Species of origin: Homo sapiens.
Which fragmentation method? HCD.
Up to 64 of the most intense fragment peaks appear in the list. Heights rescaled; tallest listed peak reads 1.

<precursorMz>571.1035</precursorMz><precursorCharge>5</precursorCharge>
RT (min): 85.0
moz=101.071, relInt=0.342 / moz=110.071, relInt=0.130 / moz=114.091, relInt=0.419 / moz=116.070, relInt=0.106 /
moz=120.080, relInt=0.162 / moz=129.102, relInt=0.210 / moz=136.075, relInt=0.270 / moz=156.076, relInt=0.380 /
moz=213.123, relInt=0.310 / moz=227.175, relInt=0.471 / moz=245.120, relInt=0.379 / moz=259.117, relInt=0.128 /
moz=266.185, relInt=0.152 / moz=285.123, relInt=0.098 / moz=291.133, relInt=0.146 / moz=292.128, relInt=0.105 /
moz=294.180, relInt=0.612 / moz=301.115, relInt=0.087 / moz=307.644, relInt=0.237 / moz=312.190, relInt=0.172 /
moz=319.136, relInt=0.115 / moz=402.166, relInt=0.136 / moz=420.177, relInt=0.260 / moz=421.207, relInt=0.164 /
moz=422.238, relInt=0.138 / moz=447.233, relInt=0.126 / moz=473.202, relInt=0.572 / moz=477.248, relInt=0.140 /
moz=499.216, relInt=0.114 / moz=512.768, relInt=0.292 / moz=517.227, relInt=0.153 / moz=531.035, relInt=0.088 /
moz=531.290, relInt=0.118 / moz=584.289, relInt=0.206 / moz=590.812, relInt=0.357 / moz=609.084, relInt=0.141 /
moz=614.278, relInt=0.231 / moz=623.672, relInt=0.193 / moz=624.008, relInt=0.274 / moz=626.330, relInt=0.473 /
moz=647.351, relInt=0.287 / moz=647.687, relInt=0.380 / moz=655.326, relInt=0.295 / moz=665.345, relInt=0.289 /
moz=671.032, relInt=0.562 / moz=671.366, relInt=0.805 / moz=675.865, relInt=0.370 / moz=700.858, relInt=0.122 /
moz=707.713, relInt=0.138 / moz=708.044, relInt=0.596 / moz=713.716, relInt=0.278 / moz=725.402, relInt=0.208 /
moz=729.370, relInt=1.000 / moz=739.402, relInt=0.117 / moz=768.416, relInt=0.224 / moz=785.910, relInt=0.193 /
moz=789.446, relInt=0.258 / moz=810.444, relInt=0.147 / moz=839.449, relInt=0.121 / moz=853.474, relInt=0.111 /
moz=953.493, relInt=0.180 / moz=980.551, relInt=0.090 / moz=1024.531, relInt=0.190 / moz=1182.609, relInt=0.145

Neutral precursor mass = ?
2850.481 Da. Working: subtract the proton mass 1.00728 from the m/z, then multiply by 5.

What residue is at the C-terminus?
Histidine (H)

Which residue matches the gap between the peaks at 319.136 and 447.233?
Measured gap 128.097 versus residue mass 128.095: a match to lysine (K).

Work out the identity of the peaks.
156.076: y1, 319.136: y2, 447.233: y3, 584.289: y4, 655.326: y5, 768.416: y6, 839.449: y7, 953.493: y8, 477.248: y8^2+, 1024.531: y9, 512.768: y9^2+, 590.812: y11^2+, 626.330: y12^2+, 675.865: y13^2+, 725.402: y14^2+, 789.446: y15^2+, 853.474: y16^2+, 623.672: y17^3+, 647.351: y18^3+, 671.032: y19^3+, 713.716: y20^3+, 420.177: b3, 517.227: b4, 614.278: b5, 301.115: b2-H2O, 402.166: b3-H2O, 499.216: b4-H2O, 291.133: a2, 292.128: int(YQ), 294.180: int(PPV), 422.238: int(PPVQ), 101.071: imm(Q), 110.071: imm(H), 120.080: imm(F), 136.075: imm(Y), 624.008: y17^3+ iso1, 647.687: y18^3+ iso1, 671.366: y19^3+ iso1

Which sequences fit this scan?
1. [Acetyl]-EFTPPVQAAYQKVVAGVANALAHKYH: near certain